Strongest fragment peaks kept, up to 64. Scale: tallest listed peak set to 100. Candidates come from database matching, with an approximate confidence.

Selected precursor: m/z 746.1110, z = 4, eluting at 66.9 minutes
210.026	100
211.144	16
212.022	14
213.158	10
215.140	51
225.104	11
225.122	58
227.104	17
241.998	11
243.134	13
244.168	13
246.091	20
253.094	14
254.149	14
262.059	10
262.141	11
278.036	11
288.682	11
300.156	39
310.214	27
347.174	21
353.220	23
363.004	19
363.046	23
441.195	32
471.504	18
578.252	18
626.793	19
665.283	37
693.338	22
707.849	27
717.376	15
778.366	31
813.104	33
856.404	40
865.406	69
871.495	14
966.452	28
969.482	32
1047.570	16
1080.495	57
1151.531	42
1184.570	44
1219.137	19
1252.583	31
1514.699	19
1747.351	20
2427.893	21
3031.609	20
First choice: ELGVPIVMHDYLTGGFTANTSLSHYCR
P(correct): 90%
Modifications: none
Precursor error: -2.1 ppm
Matched intensity: 49%
Bonds covered: 11 of 26
Source protein: Ribulose bisphosphate carboxylase large chain (rbcL, O03042)
Position in protein: 259-285
Protein's organism: Arabidopsis thaliana
Labelled peaks: [(211.144, "int(PI)"), (213.158, "int(IV)"), (215.140, "a2"), (225.122, "b2-H2O"), (243.134, "b2"), (253.094, "int(HD)"), (254.149, "int(GVP)"), (300.156, "b3"), (310.214, "int(VPI)"), (441.195, "y3"), (578.252, "y4"), (626.793, "y11++"), (665.283, "y5"), (693.338, "int(PIVMHD)"), (778.366, "y6"), (865.406, "y7"), (966.452, "y8"), (1080.495, "y9"), (1151.531, "y10"), (1252.583, "y11")]

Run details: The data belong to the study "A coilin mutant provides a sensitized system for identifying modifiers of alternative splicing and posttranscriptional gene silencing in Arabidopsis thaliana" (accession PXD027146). Sample species: Arabidopsis thaliana. The peptides result from digestion with trypsin. Fragmentation was carried out by HCD, with Q Exactive as the instrument.